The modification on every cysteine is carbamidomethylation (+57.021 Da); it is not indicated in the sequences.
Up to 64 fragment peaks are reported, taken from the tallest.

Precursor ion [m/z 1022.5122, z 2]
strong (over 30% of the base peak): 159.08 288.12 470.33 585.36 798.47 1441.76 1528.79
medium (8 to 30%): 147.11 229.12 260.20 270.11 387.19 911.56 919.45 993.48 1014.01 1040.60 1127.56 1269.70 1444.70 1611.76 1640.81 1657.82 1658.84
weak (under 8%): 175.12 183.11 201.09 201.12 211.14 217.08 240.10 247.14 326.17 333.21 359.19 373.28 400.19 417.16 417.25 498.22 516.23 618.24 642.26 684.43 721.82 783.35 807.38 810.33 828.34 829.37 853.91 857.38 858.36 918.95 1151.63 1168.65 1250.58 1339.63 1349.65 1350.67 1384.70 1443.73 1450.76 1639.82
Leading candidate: SAEVESGDTQELNVDPLLK (confidence 99%)
Chemical formula: C86H142N22O35 | Error: +4.4 ppm | Residues whose order the peaks leave open: S1-A2, G7-D8
Labelled peaks: 147.11: y1 | 159.08: b2 | 201.09: internal-AE | 201.12: internal-EV-CO | 211.14: internal-PL | 217.08: internal-ES | 229.12: internal-EV | 260.20: y2 | 270.11: b3-H2O | 288.12: b3 | 359.19: a4 | 373.28: y3 | 387.19: b4 | 470.33: y4 | 498.22: b5-H2O | 516.23: b5 | 585.36: y5 | 684.43: y6 | 798.47: y7 | 858.36: b9-H2O | 911.56: y8 | 1014.01: prec-NH3²⁺ | 1040.60: y9 | 1151.63: y10-NH3 | 1168.65: y10 | 1269.70: y11 | 1441.76: y13 | 1528.79: y14 | 1639.82: y15-H2O | 1640.81: y15-NH3 | 1657.82: y15

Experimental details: Taxonomy: Homo sapiens. Experimental condition: material: peripheral blood mononuclear cell nuclear extract; treatment: none (nuclear proteome); extract: nuclear extract, FASP digest; method: label-free, SAX fractionation; fraction: SAX pH 3. Fragmented using HCD.